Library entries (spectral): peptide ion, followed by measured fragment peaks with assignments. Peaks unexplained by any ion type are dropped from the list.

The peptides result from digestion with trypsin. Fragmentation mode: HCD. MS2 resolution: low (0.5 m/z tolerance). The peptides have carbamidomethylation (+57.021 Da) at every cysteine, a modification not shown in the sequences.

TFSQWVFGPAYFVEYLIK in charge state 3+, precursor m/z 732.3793
159.0 35 immonium W
168.5 28 b3 2+
221.1 82 a2
249.0 72 b2
464.1 61 b4
536.2 53 y4
650.3 50 y11 2+ or b5
911.5 100 y7
912.4 68 y7 M+1
935.3 46 b8-H2O
1050.3 41 b9
1074.5 61 y8
1145.5 31 y9
P(correct): 0.99

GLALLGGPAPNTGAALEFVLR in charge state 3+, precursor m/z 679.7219
157.2 31 y1-H2O
171.1 50 b2
175.1 26 y1
242.1 79 b3
271.2 18 y2-NH3
355.3 21 b4
534.3 61 y4
645.3 23 y5-H2O
663.3 100 y5
776.5 39 y6
847.5 49 y7 or b10
918.5 36 y8
975.4 67 y9
1287.7 52 y12
P(correct): 0.99

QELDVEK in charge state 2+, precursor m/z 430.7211
101.1 17 a1
129.1 71 y1-H2O
147.1 59 y1
240.1 57 b2-H2O
258.1 77 b2
276.2 36 y2
302.2 5 y5 2+
353.1 20 b3-H2O
375.2 29 y3
421.7 12 p-H2O 2+
468.2 100 b4-H2O
490.1 59 y4
567.2 18 b5-H2O
603.3 26 y5
696.3 7 b6-H2O
732.3 5 y6
P(correct): 0.99

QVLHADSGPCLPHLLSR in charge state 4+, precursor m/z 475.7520
175.1 11 y1
210.0 16 b2-H2O
262.1 8 y2
313.2 20 a3 or y5 2+
323.2 9 b3-H2O
361.7 15 y6 2+
375.2 16 y3
395.7 5 b8-H2O 2+
404.9 39 b8 2+
460.2 10 b4-H2O
461.2 17 b4-NH3
462.2 5 b4-NH3 M+1
488.3 25 y4
489.2 5 y4 M+1
532.2 9 b5-NH3
625.3 24 y5
626.3 6 y5 M+1
647.2 18 b6-NH3
705.4 6 y6-NH3
722.4 100 y6
723.4 32 y6 M+1
790.4 5 b8-H2O
791.3 10 b8-NH3
835.5 13 y7
836.4 8 y7 M+1
995.5 12 y8
P(correct): 0.99

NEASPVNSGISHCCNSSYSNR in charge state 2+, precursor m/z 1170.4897
216.1 18 a2
244.0 27 b2
272.0 22 y2-NH3
376.0 17 y3
482.1 19 b5-NH3
598.0 30 b6
762.4 100 y13-H2O 2+
814.7 16 y14 2+ or b15 2+
872.2 46 y15 2+
970.3 59 y17 2+ or y8-NH3
987.3 27 y8
1147.4 38 y9
1284.3 28 y10
1371.4 58 y11
1372.5 16 y11 M+1
1484.5 33 y12
1541.5 35 y13
1542.7 23 y13 M+1
1742.5 35 y15
P(correct): 0.99